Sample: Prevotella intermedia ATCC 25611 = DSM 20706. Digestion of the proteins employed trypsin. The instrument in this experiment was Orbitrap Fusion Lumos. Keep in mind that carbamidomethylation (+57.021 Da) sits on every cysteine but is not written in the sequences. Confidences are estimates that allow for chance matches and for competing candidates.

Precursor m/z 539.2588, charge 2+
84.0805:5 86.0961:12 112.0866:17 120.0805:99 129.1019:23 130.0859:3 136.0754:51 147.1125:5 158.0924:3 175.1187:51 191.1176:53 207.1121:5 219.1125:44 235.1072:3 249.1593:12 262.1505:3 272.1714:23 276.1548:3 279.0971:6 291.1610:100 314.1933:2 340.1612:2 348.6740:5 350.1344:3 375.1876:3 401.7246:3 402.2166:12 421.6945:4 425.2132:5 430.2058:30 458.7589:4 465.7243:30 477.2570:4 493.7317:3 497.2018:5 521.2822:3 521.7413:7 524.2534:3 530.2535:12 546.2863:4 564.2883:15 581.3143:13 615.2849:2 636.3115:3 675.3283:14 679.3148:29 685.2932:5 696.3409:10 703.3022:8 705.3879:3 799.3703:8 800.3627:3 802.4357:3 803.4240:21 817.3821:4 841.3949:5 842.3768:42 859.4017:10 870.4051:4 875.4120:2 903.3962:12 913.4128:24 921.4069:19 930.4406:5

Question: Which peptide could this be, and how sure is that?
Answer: {"FAYDSYRR": "high"}

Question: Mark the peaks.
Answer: Imm-R-NH3 (112.0866); Imm-F (120.0805); Imm-Y (136.0754); y1-NH3 (158.0924); y1 (175.1187); a2 (191.1176); int. AY-CO (207.1121); b2 (219.1125); int. AY (235.1072); int. YD (279.0971); y4 2+ (291.1610); y2-NH3 (314.1933); y5-NH3 2+ (340.1612); y5 2+ (348.6740); int. AYD (350.1344); y6-NH3 2+ (421.6945); y6 2+ (430.2058); y7 2+ (465.7243); y3-NH3 (477.2570); b4 (497.2018); precursor-H2O 2+ (530.2535); y4-NH3 (564.2883); y4 (581.3143); y5-NH3 (679.3148); y5 (696.3409); y6-H2O (841.3949); y6-NH3 (842.3768); y6 (859.4017); b7 (903.3962); y7-NH3 (913.4128); y7 (930.4406)

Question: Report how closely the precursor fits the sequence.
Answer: The calculated m/z equals 539.2592; accordingly, the error equals -0.8 ppm.

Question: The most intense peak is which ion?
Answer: Ion: y4 2+. m/z: 291.1610. Corresponds to the last 4 residues (SYRR), charge 2+.